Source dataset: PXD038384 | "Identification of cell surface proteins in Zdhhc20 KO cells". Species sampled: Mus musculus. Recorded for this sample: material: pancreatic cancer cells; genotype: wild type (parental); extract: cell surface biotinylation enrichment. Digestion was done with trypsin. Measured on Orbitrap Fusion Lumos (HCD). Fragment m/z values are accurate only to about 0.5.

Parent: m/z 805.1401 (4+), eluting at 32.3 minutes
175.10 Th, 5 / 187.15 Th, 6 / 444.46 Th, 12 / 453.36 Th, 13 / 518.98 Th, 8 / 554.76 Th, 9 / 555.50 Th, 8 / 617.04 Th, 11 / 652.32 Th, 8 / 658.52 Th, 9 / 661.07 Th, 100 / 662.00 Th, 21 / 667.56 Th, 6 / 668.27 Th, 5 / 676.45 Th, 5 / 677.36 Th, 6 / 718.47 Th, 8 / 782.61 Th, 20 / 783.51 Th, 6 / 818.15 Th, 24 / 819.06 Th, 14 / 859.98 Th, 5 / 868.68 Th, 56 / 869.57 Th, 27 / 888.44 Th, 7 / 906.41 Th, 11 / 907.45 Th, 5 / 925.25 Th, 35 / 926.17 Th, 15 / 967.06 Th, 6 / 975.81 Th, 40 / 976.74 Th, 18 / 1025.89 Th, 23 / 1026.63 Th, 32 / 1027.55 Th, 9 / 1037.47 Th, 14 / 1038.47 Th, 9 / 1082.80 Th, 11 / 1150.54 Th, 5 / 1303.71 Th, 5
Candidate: QEEGLHAGTMLTTLTAQDPDRYMQQNIR
Assignment confidence: very likely, 90%
Error: +0.7 ppm | Explained intensity: 66% | Cleavages seen: 12 of 27 | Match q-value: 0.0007 | From protein: Cadherin-2 (Cdh2, P15116) | Residues: 506-533 | Species: Mus musculus | Neutral mass: 3216.531 Da | Order not fixed by the main ion series: Q1-M10, P19-D20, R21-M23, Q24-I27
Marked peaks:
175.10 Th, 5 = y1 / 187.15 Th, 6 = n/a / 444.46 Th, 12 = n/a / 453.36 Th, 13 = b9-H2O++ / 518.98 Th, 8 = n/a / 554.76 Th, 9 = y8++ / 555.50 Th, 8 = n/a / 617.04 Th, 11 = y15+++ / 652.32 Th, 8 = n/a / 658.52 Th, 9 = y5 / 661.07 Th, 100 = y10++ / 662.00 Th, 21 = n/a / 667.56 Th, 6 = n/a / 668.27 Th, 5 = n/a / 676.45 Th, 5 = n/a / 677.36 Th, 6 = b6-NH3 / 718.47 Th, 8 = y11++ / 782.61 Th, 20 = y12++ / 783.51 Th, 6 = n/a / 818.15 Th, 24 = y13++ / 819.06 Th, 14 = n/a / 859.98 Th, 5 = n/a / 868.68 Th, 56 = y14++ / 869.57 Th, 27 = n/a / 888.44 Th, 7 = n/a / 906.41 Th, 11 = b9-NH3 / 907.45 Th, 5 = b9-NH3 isotope / 925.25 Th, 35 = y15++ / 926.17 Th, 15 = n/a / 967.06 Th, 6 = n/a / 975.81 Th, 40 = y16++ / 976.74 Th, 18 = n/a / 1025.89 Th, 23 = y17++ / 1026.63 Th, 32 = n/a / 1027.55 Th, 9 = n/a / 1037.47 Th, 14 = b10-NH3 / 1038.47 Th, 9 = b10-NH3 isotope / 1082.80 Th, 11 = y18++ / 1150.54 Th, 5 = b11-NH3 / 1303.71 Th, 5 = y10-NH3